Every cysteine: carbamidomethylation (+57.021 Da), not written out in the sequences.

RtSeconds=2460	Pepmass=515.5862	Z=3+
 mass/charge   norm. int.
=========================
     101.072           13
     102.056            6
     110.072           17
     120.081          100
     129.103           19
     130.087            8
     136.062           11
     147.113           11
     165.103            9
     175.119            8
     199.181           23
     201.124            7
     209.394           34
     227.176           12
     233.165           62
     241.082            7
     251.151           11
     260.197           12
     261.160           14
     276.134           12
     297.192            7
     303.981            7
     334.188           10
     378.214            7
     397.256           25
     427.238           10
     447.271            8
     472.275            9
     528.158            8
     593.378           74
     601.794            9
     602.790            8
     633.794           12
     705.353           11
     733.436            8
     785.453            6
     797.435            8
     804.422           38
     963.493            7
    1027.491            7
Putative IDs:
#1 LFQEDN[Deamidated]GM[Oxidation]PVHLK (very likely, 95%)
PTMs: deamidation on N6 and oxidation on M8; Molecular formula: C68H105N17O22S; Matched intensity: 67%; Backbone bonds with an ion: 7 of 12; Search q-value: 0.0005; From protein: Cytochrome c oxidase subunit 7A2, mitochondrial (Cox7a2, P48771); Position in protein: 34-46; Measured neutral mass: 1543.737 Da; Stretches of unproven order: L1-F2, Q3-E4, D5-N6, G7-M8, P9-V10
Fragment annotation:
| m/z | ion |
|---|---|
| 101.07 | imm(Q) |
| 102.06 | imm(E) |
| 110.07 | imm(H) |
| 120.08 | imm(F) |
| 129.10 | y1-H2O |
| 130.09 | y1-NH3 |
| 147.11 | y1 |
| 233.17 | a2 |
| 251.15 | HL internal |
| 260.20 | y2 |
| 261.16 | b2 |
| 276.13 | FQ internal |
| 297.19 | y5^2 |
| 334.19 | PVH internal |
| 397.26 | y3 |
| 447.27 | PVHL internal |
| 593.38 | y5 |
| 633.79 | y11-H2O^2 |
| 733.44 | y7-CH4SO |
| 797.44 | y7 |
| 963.49 | y9-CH4SO |
| 1027.49 | y9 |

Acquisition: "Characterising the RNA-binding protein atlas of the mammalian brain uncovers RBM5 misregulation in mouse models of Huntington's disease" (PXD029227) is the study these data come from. organism=Mus musculus. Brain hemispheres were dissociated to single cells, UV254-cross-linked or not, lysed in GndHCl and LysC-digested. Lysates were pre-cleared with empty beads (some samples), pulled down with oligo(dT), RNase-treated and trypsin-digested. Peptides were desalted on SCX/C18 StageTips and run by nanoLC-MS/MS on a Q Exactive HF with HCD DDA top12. Sample details: material: brain hemisphere dissociated cells; genotype: wild type (R6/2 littermate); treatment: UV cross-linked (254 nm); extract: oligo(dT) pull-down of RNA-bound peptides; method: Q Exactive HF, C18 nanoLC, DDA. Peptides were generated by digestion with trypsin. Fragmentation: HCD.